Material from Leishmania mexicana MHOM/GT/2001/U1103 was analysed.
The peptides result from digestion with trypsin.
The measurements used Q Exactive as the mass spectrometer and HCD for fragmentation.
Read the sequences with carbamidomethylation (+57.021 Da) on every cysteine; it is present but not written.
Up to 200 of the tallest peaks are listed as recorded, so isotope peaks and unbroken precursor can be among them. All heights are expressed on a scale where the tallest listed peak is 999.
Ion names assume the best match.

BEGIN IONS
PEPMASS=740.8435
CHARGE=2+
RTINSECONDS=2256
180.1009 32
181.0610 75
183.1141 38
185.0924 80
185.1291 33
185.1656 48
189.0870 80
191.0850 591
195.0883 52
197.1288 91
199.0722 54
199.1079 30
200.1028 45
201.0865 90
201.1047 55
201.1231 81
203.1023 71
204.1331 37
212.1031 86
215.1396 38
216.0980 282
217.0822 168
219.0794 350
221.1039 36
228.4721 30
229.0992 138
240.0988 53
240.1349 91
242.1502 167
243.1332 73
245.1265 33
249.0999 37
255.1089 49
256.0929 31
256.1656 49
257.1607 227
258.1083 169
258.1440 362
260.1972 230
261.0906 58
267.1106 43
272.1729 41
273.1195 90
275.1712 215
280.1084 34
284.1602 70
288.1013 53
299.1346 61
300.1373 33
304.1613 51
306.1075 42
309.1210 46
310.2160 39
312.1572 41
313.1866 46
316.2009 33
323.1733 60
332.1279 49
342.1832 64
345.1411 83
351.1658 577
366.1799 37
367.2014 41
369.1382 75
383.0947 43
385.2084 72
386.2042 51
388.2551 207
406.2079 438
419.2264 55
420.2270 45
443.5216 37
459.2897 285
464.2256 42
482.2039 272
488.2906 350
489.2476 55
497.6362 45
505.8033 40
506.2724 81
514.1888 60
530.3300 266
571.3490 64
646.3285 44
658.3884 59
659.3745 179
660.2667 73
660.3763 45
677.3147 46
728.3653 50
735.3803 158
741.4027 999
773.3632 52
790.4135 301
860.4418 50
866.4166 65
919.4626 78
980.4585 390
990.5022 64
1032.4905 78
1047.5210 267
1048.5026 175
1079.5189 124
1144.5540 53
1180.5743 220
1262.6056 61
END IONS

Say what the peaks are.
y2 +QK at 275.1712, y3 +L at 388.2551, y4 +A at 459.2897, y5 +A at 530.3300, y6 +E at 659.3745, y7 +M at 790.4135, y8 +E at 919.4626, y9 +A at 990.5022, y10 +G at 1047.5210, y12 +SQ at 1262.6056, b2 +SM at 219.0794, b3 +S at 306.1075, y2-H2O at 257.1607, y2-NH3 at 258.1440, b3-H2O at 288.1013, a2 at 191.0850, internal GAE-H2O at 240.0988, internal SQG-H2O at 255.1089, internal AAL at 256.1656, internal GAE at 258.1083, internal SQG at 273.1195, internal ALQ at 313.1866, internal AEM at 332.1279, internal EAAL at 385.2084, y6 isotope at 660.3763

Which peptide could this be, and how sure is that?
SMSQGAEMEAALQK (confidence 0.99)

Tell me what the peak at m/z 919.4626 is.
m/z 919.4626 represents y8, namely the last 8 residues (EMEAALQK), charge 1+.

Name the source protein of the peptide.
Uncharacterized protein (LMXM_36_6130, E9AU48), residues 143 to 156.

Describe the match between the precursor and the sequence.
We calculate m/z 740.8422, so the error is +1.8 ppm.

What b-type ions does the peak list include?
b2 and b3.